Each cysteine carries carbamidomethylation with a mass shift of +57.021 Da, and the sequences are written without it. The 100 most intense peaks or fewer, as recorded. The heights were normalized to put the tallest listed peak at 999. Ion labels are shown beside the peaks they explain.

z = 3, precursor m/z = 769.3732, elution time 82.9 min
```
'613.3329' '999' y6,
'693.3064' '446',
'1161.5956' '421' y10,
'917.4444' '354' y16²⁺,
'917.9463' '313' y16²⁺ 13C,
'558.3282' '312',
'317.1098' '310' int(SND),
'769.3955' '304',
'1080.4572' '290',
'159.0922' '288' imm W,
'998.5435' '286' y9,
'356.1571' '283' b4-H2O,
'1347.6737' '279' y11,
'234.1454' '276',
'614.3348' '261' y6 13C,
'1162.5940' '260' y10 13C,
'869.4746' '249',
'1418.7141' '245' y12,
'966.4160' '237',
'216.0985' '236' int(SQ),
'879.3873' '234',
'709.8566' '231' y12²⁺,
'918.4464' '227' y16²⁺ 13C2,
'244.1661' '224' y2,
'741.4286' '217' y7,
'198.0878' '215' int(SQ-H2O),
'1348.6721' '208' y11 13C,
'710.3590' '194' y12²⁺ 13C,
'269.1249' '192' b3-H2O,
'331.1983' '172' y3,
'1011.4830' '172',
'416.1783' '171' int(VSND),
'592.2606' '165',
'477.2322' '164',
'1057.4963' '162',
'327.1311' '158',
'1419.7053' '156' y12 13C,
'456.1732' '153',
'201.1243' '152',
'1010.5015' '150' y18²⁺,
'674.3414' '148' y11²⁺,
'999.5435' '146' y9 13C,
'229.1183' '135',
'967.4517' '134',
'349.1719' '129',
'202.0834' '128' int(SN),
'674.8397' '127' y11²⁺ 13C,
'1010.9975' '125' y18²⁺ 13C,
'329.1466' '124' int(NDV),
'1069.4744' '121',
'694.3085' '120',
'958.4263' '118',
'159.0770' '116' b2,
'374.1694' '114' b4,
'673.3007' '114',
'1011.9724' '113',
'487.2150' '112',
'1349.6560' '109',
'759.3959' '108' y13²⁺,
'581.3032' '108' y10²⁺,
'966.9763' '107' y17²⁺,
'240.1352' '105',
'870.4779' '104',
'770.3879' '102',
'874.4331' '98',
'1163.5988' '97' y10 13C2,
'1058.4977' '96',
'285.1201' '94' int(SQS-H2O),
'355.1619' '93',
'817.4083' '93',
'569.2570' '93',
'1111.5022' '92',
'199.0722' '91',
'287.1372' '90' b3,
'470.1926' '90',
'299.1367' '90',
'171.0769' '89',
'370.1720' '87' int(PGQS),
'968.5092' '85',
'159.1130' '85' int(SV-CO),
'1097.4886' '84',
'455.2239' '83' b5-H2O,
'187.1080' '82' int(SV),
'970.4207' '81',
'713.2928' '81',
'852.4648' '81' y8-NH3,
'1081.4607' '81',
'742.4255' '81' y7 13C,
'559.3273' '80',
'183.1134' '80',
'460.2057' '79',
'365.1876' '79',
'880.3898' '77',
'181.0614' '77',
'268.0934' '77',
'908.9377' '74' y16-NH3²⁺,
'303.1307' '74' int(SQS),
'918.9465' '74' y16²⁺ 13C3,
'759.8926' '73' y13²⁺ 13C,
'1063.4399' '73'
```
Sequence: ASQSVSNDVAWYQ[Deamidated]QKPGQSPK (very strong)
Formula: C100H152N28O35
Theoretical neutral mass: 2305.0975 Da
Precursor error: +0.1 ppm
Neutral mass: 2305.098 Da
Residues the ladder does not order: A1-S2, S6-D8, Q13-Q14, P16-Q18, P20-K21

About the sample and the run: Enzyme: trypsin. Instrument: Q Exactive HF, HCD.